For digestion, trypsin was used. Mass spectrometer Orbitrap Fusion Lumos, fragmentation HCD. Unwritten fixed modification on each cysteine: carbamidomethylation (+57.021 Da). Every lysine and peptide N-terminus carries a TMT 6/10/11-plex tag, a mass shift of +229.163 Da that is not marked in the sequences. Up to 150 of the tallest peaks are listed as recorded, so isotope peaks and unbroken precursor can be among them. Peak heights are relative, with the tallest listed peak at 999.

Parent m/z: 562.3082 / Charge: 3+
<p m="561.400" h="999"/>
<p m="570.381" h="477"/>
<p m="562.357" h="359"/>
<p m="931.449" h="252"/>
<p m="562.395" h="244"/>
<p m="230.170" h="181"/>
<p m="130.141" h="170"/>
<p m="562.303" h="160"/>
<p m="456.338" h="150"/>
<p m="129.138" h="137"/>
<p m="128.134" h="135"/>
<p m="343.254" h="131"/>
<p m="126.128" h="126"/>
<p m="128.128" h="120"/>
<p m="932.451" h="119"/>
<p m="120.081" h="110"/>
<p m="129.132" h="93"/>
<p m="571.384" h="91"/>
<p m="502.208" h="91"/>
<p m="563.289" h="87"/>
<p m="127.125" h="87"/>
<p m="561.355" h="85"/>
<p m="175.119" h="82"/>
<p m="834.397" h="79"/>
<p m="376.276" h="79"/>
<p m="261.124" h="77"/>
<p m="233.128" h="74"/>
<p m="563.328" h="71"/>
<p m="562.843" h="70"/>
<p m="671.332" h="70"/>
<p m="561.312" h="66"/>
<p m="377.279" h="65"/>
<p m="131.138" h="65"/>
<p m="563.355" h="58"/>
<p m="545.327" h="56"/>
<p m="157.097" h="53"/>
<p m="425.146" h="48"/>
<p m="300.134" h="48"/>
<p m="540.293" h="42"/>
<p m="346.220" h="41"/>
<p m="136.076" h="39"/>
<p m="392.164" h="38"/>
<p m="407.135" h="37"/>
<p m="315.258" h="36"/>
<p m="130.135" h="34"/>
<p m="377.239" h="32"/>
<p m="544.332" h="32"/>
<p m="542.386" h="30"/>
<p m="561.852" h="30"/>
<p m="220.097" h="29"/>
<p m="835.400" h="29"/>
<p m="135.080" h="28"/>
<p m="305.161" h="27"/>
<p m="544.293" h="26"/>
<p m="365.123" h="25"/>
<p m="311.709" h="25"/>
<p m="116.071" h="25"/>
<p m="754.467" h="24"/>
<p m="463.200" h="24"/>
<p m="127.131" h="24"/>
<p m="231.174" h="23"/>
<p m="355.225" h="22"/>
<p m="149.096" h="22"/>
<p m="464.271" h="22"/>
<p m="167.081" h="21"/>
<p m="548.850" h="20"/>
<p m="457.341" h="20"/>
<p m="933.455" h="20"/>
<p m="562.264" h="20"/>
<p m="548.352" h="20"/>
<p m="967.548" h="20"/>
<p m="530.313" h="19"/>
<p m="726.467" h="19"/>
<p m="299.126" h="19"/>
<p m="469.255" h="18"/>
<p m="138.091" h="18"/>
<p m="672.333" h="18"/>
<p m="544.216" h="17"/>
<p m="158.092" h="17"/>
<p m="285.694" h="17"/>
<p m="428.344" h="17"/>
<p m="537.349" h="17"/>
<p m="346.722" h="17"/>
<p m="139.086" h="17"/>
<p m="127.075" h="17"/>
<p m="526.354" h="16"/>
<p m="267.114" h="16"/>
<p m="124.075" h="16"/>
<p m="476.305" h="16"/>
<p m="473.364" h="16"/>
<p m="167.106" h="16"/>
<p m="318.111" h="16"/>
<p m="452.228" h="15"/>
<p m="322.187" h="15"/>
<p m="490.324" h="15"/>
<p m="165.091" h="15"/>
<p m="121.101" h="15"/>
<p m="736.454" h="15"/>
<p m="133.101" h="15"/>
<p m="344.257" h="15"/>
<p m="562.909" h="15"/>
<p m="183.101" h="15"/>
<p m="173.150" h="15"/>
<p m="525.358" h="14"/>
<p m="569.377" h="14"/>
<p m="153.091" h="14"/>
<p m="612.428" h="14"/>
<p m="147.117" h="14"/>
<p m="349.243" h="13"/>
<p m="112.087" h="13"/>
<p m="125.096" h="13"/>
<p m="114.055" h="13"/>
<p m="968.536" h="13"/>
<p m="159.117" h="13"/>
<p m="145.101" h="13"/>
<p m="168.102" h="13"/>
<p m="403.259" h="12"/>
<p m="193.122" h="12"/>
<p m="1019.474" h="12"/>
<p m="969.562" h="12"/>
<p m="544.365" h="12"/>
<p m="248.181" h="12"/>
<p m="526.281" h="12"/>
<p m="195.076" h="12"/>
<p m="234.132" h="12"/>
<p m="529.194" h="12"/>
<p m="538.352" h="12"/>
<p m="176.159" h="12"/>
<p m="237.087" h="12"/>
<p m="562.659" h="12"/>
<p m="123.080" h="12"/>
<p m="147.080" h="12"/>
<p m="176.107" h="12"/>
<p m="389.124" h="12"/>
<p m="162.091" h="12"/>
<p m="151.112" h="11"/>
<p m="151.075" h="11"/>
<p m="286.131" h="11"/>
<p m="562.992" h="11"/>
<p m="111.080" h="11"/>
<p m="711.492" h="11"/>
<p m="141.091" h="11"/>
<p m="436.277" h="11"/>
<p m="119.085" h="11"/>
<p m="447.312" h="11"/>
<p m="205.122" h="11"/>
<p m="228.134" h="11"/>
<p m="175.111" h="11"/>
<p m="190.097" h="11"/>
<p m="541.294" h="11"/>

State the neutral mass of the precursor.
First m/z − 1.00728, then × 3: 1683.903 Da.

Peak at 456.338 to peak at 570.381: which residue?
Spacing 114.043 -> asparagine (N), residue mass 114.043.

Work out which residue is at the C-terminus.
Arginine, R.

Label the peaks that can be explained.
112.087 (R-NH3 immonium); 120.081 (F immonium); 126.128 (tag reporter); 127.125 (tag reporter); 127.131 (tag reporter); 128.128 (tag reporter); 128.134 (tag reporter); 129.132 (tag reporter); 129.138 (tag reporter); 130.135 (tag reporter); 130.141 (tag reporter); 131.138 (tag reporter); 136.076 (Y immonium); 158.092 (y1-NH3+); 175.119 (y1+); 228.134 (internal IN); 230.170 (whole tag); 231.174 (whole tag isotope); 233.128 (internal PY-CO); 234.132 (internal PY-CO isotope); 261.124 (internal PY); 305.161 (y2-NH3+); 315.258 (a1+); 322.187 (y2+); 343.254 (b1+); 344.257 (b1+ isotope); 392.164 (internal PYM); 428.344 (a2+); 452.228 (y3-NH3+); 456.338 (b2+); 457.341 (b2+ isotope); 463.200 (internal PYMA); 469.255 (y3+); 540.293 (y4+); 541.294 (y4+ isotope); 542.386 (a3+); 562.303 (precursor+++); 570.381 (b3+); 571.384 (b3+ isotope); 671.332 (y5+); 672.333 (y5+ isotope); 726.467 (a5+); 736.454 (b5-H2O+); 754.467 (b5+); 834.397 (y6+); 835.400 (y6+ isotope); 931.449 (y7+); 932.451 (y7+ isotope); 933.455 (y7+ 2nd isotope)

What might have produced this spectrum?
LINPSPYMAFFR
Chance of being right: 99%
Other candidates: none close

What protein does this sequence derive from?
Anthranilate synthase component 1 (Synpcc7942_1003, Q31PI6), residues 277 to 288 (not unique: other genes encoding it, 1).

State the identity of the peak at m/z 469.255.
m/z 469.255 is identified as y3+, representing the last 3 residues (FFR), charge 1+.

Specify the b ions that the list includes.
b1, b2, b3 and b5.